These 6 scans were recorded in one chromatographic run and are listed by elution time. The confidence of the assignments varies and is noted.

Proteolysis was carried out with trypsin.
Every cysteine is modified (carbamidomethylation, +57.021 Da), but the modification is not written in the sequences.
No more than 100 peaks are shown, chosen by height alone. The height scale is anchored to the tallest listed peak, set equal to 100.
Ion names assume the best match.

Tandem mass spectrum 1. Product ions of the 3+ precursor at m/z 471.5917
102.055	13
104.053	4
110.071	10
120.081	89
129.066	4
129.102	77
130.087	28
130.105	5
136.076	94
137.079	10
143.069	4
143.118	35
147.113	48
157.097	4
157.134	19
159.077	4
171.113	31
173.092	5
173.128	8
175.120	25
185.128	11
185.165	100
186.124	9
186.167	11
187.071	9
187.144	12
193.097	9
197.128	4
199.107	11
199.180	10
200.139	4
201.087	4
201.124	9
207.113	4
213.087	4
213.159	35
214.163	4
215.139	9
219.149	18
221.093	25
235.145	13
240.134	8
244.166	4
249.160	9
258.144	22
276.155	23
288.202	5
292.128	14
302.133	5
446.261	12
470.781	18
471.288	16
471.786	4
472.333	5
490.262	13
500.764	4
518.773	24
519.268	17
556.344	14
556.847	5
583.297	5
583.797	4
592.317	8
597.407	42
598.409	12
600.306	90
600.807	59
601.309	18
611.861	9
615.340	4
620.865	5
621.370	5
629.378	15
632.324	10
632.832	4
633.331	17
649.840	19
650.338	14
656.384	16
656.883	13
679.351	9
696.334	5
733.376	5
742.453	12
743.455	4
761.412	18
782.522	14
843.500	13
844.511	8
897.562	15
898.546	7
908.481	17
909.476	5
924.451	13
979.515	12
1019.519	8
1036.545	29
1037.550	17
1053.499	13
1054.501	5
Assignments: 147.11 y1 | 276.16 y2 | 761.41 y6 | 979.52 y8 | 490.26 y8^2 | 1036.55 y9 | 518.77 y9^2 | 600.31 y10^2 | 649.84 y11^2 | 213.16 b2 | 633.33 b11^2 | 129.10 y1-H2O | 130.09 y1-NH3 | 258.14 y2-H2O | 1019.52 y9-NH3 | 185.17 a2 | 129.07 internal GA | 193.10 internal YG-CO | 221.09 internal YG | 292.13 internal YGA | 102.06 Imm-E | 120.08 Imm-F | 136.08 Imm-Y | 130.11 y1-H2O iso1 | 137.08 Imm-Y iso1 | 186.17 a2 iso1 | 214.16 b2 iso1 | 600.81 y10^2 iso1 | 601.31 y10^2 iso2 | 650.34 y11^2 iso1 | 1037.55 y9 iso1
Hits: {"IVYGAFTRVEEK as its M+1 isotope": 0.99}
Modifications: none

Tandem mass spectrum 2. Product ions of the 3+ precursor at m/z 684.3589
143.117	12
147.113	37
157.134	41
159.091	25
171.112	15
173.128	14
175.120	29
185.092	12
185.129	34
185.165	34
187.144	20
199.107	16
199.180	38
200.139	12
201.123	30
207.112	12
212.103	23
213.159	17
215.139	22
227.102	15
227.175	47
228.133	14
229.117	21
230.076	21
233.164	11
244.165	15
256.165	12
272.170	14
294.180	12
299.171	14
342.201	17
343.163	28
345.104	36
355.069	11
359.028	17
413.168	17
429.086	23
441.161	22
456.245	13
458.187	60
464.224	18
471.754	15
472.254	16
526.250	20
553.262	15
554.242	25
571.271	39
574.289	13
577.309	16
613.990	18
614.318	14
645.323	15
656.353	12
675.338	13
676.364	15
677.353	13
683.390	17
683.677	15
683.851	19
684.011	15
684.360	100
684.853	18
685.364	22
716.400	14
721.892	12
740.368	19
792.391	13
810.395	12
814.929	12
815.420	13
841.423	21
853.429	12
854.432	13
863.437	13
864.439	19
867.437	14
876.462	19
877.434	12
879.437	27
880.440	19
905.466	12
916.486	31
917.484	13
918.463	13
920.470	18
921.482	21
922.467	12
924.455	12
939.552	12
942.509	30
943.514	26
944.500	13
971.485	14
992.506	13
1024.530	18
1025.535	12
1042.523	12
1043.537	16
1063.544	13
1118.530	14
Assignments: 147.11 y1 | 716.40 y6 | 942.51 y8 | 471.75 y8^2 | 1043.54 y9 | 876.46 y16^2 | 185.13 b2 | 299.17 b3 | 577.31 y10-H2O^2 | 867.44 y16-H2O^2 | 924.46 y17-H2O^2 | 157.13 a2 | 1025.54 parent^2 | 159.09 Imm-W | 472.25 y8^2 iso1 | 943.51 y8 iso1
Hits: {"AINPPVDATQTPEWAALQK as its M+1 isotope": 0.35}

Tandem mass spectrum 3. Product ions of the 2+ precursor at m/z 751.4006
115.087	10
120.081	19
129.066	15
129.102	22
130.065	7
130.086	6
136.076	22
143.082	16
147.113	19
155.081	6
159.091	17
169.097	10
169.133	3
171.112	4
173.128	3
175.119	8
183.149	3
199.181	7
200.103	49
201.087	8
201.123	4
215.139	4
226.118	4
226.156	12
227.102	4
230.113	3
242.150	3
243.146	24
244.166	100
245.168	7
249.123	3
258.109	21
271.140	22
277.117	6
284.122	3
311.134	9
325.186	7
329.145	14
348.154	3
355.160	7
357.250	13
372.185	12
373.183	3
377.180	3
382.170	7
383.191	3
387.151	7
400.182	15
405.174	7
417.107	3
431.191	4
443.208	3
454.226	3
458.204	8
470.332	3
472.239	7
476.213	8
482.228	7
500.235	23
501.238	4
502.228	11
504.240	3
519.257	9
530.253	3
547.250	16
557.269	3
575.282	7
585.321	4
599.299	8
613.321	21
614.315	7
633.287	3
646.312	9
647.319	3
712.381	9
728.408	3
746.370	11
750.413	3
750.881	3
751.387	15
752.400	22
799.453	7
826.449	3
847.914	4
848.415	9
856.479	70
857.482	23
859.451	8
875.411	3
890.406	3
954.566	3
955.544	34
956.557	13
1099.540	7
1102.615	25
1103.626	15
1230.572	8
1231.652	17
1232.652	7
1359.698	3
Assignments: 147.11 y1 | 244.17 y2 | 357.25 y3 | 470.33 y4 | 799.45 y7 | 856.48 y8 | 955.54 y9 | 1102.62 y10 | 1231.65 y11 | 1359.70 y13 | 143.08 b2 | 200.10 b3 | 271.14 b4 | 400.18 b5 | 547.25 b6 | 646.31 b7 | 129.10 y1-H2O | 130.09 y1-NH3 | 226.16 y2-H2O | 382.17 b5-H2O | 115.09 a2 | 243.15 a4 | 372.19 a5 | 519.26 a6 | 129.07 internal AG | 201.09 internal AE | 249.12 internal EF-CO | 258.11 internal GAE | 277.12 internal EF | 329.15 internal AGAE | 348.15 internal AEF | 387.15 internal GAED(+14.02) | 405.17 internal GAEF | 120.08 Imm-F | 245.17 y2 iso1 | 647.32 b7 iso1 | 857.48 y8 iso1 | 1103.63 y10 iso1 | 1232.65 y11 iso1
Hits: {"AAGAEFVGAED(+14.02)LIPK": 0.55, "AAGAEFVGAE(+14.02)DLIPK": 0.30}

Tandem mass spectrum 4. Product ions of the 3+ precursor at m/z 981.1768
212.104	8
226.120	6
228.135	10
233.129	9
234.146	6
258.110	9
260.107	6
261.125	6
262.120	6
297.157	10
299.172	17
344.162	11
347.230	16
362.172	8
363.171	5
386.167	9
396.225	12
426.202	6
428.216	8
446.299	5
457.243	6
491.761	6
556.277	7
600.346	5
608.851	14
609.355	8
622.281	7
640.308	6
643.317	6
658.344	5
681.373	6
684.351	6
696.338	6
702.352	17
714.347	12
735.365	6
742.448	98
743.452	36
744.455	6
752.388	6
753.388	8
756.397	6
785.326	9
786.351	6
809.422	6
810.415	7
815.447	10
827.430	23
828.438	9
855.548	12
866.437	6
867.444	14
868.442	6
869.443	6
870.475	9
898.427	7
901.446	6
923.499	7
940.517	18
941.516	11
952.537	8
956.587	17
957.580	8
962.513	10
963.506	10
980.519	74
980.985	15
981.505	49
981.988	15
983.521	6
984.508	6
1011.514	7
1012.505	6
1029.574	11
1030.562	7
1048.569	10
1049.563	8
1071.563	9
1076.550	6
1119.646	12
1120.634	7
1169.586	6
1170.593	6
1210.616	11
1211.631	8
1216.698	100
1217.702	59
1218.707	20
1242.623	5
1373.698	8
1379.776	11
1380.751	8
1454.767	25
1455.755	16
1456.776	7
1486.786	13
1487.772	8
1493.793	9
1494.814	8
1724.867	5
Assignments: 702.35 y7 | 815.45 y8 | 1029.57 y10 | 1454.77 y14 | 684.35 b7 | 869.44 b9 | 491.76 b10^2 | 1210.62 b12 | 1373.70 b13 | 1486.79 b14 | 426.20 b9-H2O^2 | 735.37 b14-NH3^2 | 898.43 b17-NH3^2
Hits: {"RANDGGLANILDYIPDNVTLLPNTSGAR as its M+1 isotope": 0.90}
Modifications: none

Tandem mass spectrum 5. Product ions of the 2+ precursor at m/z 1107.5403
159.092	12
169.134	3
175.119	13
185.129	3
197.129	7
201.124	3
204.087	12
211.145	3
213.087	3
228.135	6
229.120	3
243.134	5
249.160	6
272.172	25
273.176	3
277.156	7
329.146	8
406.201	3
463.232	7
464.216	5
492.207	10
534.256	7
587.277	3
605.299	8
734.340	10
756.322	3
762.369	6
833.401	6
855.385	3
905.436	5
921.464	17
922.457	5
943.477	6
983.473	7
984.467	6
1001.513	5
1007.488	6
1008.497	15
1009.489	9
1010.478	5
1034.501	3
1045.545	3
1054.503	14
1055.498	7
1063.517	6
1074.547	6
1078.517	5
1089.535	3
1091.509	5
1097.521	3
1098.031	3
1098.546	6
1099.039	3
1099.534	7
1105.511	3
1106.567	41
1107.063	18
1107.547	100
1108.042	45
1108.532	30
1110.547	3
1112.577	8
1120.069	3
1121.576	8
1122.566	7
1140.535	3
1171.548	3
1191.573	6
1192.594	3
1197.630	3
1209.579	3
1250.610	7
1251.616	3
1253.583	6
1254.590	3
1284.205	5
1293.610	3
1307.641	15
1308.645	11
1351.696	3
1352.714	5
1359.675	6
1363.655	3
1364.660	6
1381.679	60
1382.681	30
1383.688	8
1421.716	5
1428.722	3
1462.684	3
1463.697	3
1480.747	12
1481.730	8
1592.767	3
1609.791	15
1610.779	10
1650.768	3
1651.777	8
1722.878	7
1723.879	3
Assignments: 1359.68 y12 | 1609.79 y14 | 1722.88 y15 | 943.48 y16^2 | 329.15 b4 | 492.21 b5 | 605.30 b6 | 756.32 b7 | 855.39 b8 | 1592.77 y14-NH3 | 1063.52 y19-NH3^2 | 587.28 b6-H2O | 464.22 a5 | 1098.55 parent-H2O^2 | 1107.55 parent^2 | 1099.04 parent-H2O^2 iso1 | 1099.53 parent-H2O^2 iso2 | 1108.04 parent^2 iso1 | 1723.88 y15 iso1
Hits: {"AAADYLEVPLYSYLGGFNTK + a sodium ion in place of a proton (+21.982 Da) (site open)": 0.40}

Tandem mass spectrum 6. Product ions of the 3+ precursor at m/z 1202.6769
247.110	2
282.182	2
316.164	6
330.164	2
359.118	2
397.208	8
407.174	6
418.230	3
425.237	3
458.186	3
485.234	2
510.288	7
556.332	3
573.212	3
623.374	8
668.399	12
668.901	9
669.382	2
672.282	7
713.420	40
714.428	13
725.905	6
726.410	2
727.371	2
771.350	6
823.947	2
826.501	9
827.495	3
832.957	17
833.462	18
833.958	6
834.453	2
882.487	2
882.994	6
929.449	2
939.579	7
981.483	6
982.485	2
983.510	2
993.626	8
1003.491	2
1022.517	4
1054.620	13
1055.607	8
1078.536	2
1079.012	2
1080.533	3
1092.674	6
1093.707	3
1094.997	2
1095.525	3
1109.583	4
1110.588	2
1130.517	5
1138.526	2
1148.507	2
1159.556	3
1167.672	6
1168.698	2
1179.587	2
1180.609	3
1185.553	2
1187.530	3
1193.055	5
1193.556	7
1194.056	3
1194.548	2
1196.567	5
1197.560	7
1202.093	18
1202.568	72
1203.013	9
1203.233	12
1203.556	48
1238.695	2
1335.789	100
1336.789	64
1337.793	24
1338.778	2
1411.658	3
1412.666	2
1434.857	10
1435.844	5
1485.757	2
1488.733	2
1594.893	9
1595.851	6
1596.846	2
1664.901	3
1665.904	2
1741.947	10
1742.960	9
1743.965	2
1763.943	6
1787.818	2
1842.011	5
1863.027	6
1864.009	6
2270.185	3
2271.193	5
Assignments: 418.23 y4 | 713.42 y7 | 826.50 y8 | 939.58 y9 | 1054.62 y10 | 1335.79 y13 | 668.40 y13^2 | 1434.86 y14 | 1594.89 y15 | 1741.95 y16 | 556.33 b5 | 993.63 b9 | 725.91 b13^2 | 1664.90 b15 | 832.96 b15^2 | 1763.94 b16 | 882.49 b16^2 | 1863.03 b17 | 425.24 b4-H2O | 823.95 b15-H2O^2 | 282.18 internal PAI | 330.16 internal VET | 359.12 internal NDE | 397.21 internal PAID | 407.17 internal VFC | 458.19 internal VNDE | 510.29 internal PAIDI | 623.37 internal PAIDII | 668.90 y13^2 iso1 | 714.43 y7 iso1 | 726.41 b13^2 iso1 | 833.46 b15^2 iso1 | 833.96 b15^2 iso2 | 834.45 b15^2 iso3 | 882.99 b16^2 iso1 | 1336.79 y13 iso1 | 1337.79 y13 iso2 | 1665.90 b15 iso1 | 1742.96 y16 iso1 | 1743.97 y16 iso2
Hits: {"LVETLKPLVVNDEVDVVFCVPAIDIIPVVEAAK as its M+2 isotope": 0.90}
Modifications: only the fixed ones